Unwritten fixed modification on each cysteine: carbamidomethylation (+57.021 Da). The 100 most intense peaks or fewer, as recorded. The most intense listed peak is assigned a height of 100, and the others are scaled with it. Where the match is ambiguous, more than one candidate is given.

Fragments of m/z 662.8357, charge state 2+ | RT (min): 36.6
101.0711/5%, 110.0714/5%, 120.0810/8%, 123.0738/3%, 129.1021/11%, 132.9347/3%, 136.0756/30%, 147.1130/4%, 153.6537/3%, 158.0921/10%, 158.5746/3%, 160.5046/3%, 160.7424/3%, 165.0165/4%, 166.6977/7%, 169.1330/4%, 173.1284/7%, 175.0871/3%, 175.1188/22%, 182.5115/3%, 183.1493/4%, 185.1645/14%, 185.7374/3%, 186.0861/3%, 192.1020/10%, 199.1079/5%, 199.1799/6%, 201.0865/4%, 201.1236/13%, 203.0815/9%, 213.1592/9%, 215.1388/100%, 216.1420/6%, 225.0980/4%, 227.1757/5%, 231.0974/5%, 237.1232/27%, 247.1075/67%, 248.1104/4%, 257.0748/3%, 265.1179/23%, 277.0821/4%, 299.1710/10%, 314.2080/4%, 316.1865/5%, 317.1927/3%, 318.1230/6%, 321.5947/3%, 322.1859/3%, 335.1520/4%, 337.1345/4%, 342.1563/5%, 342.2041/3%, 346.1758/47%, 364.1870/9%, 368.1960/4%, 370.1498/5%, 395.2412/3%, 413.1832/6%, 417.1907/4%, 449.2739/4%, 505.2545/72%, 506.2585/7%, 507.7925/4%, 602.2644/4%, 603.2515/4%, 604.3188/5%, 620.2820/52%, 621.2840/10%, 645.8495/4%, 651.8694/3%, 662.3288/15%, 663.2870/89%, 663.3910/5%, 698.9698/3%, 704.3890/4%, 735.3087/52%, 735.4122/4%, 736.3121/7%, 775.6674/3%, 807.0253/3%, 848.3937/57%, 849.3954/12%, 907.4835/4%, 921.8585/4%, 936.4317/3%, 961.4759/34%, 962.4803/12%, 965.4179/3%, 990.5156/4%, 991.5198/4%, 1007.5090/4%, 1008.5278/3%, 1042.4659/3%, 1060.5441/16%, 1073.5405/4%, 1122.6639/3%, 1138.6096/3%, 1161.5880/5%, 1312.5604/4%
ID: YTVILDN[+0.9840]AVCR
ID confidence: near certain
Calculated mass: 1323.6493 Da; Matched intensity: 58%; Bonds covered: 9 of 10; From protein: Titin (TTN, Q8WZ42); Taxon: Homo sapiens; Neutral mass: 1323.657 Da; Order not shown by the fragments: A8-V9
Explained peaks: 136.0756 is imm(Y), 158.0921 is y1-NH3, 173.1284 is int. TV-CO, 175.1188 is y1, 185.1645 is int. VI-CO, 199.1799 is int. IL-CO, 201.1236 is int. TV, 213.1592 is int. VI, 227.1757 is int. IL, 237.1232 is a2, 247.1075 is b2-H2O, 248.1104 is b2-H2O M+1, 265.1179 is b2, 314.2080 is int. TVI, 318.1230 is y2-NH3, 335.1520 is y2, 342.2041 is int. ILD, 346.1758 is b3-H2O, 364.1870 is b3, 417.1907 is y3-NH3, 505.2545 is y4, 506.2585 is y4 M+1, 603.2515 is y5-NH3, 620.2820 is y5, 621.2840 is y5 M+1, 735.3087 is y6, 736.3121 is y6 M+1, 848.3937 is y7, 849.3954 is y7 M+1, 961.4759 is y8, 962.4803 is y8 M+1, 990.5156 is b9, 991.5198 is b9 M+1, 1060.5441 is y9, 1161.5880 is y10

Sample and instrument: The sample under study is from Homo sapiens. Experimental condition: clinical group: histologically normal; time: adult; material: heart; extract: basic reversed-phase peptide fractionation; method: basic reversed-phase fractionation, LTQ Orbitrap Velos; fraction: 04. Protease for the digest: trypsin. MS2 fragmentation method: HCD.